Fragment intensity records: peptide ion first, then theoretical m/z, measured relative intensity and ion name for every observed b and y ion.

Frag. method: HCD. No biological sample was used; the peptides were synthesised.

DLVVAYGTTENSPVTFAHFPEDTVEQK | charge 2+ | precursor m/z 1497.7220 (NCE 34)
229.118	883	b2
328.187	991	b3
427.255	503	b4
498.292	361	b5
604.330	207	y5
945.452	999	y8
1092.521	336	y9

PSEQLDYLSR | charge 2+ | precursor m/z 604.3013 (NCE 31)
175.119	303	y1
185.092	504	b2
262.151	216	y2
314.135	252	b3
375.235	96	y3
383.708	4	y6^2
442.193	233	b4
447.738	9	y7^2
512.259	40	y8^2
538.298	518	y4
555.277	98	b5
555.775	26	y9^2
653.325	549	y5
670.304	71	b6
766.409	570	y6
833.368	20	b7
894.468	506	y7
1023.511	648	y8
1110.543	999	y9

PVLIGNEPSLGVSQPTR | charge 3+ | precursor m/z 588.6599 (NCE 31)
175.119	130	y1
197.128	150	b2
251.143	16	y4^2
276.167	11	y2
294.659	2	y5^2
310.213	72	b3
344.193	38	y6^2
373.219	107	y3
423.297	21	b4
429.246	23	y8^2
480.318	10	b5
501.278	59	y4
521.288	32	y10^2
588.310	999	y5
594.361	35	b6
687.378	54	y6
723.404	95	b7
744.400	270	y7
857.484	48	y8
907.488	26	b9
944.516	29	y9
1041.569	30	y10
1077.594	27	b11

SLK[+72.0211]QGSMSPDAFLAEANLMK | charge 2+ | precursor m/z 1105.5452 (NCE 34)
147.113	999	y1
201.123	447	b2
278.153	234	y2
401.239	840	b3
505.280	350	y4
529.298	110	b4
554.297	137	y10^2
576.317	254	y5
705.360	267	y6
776.397	483	y7
889.481	333	y8
1036.550	201	y9
1319.666	519	y12
1406.698	281	y13

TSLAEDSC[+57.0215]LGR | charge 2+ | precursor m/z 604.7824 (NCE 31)
175.119	199	y1
189.087	422	b2
232.140	145	y2
296.647	2	y5^2
302.171	207	b3
345.224	103	y3
373.208	73	b4
418.682	4	y7^2
454.201	42	y8^2
502.251	27	b5
505.255	81	y4
510.743	30	y9^2
554.259	9	y10^2
592.287	357	y5
617.278	4	b6
704.310	3	b7
707.314	477	y6
836.357	757	y7
907.394	999	y8
1020.478	317	y9
1034.446	2	b10
1107.510	56	y10

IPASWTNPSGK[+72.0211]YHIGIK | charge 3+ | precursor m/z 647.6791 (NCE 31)
130.602	6	y2^2
147.113	518	y1
211.144	320	b2
260.197	74	y2
282.181	147	b3
317.218	385	y3
365.716	37	y6^2
369.213	98	b4
430.302	294	y4
465.774	92	y7^2
494.285	148	y8^2
537.801	47	y9^2
555.293	37	b5
567.361	402	y5
586.327	999	y10^2
606.306	64	b11^2
643.349	117	y11^2
656.340	72	b6
693.872	102	y12^2
730.425	332	y6
756.367	68	b13^2
770.383	399	b7
786.912	210	y13^2
812.910	96	b14^2
830.428	294	y14^2
841.420	79	b15^2
865.947	237	y15^2
897.962	23	b16^2
914.473	244	y16^2
930.541	95	y7
954.468	57	b9
987.562	623	y8
1011.489	9	b10
1074.594	252	y9
1171.647	691	y10
1211.605	12	b11
1285.690	158	y11
1374.669	2	b12
1386.738	108	y12

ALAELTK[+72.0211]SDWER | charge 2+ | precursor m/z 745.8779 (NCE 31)
175.119	632	y1
185.128	999	b2
256.166	476	b3
304.162	223	y2
385.208	337	b4
400.232	104	b7^2
446.712	6	y6^2
490.241	355	y3
497.235	253	y7^2
498.292	46	b5
501.261	13	b9^2
553.777	47	y8^2
594.301	6	b10^2
599.340	44	b6
605.268	234	y4
618.299	53	y9^2
653.817	22	y10^2
658.822	31	b11^2
692.300	545	y5
710.359	6	y11^2
892.416	502	y6
993.464	909	y7
1106.548	647	y8
1235.590	269	y9
1306.627	226	y10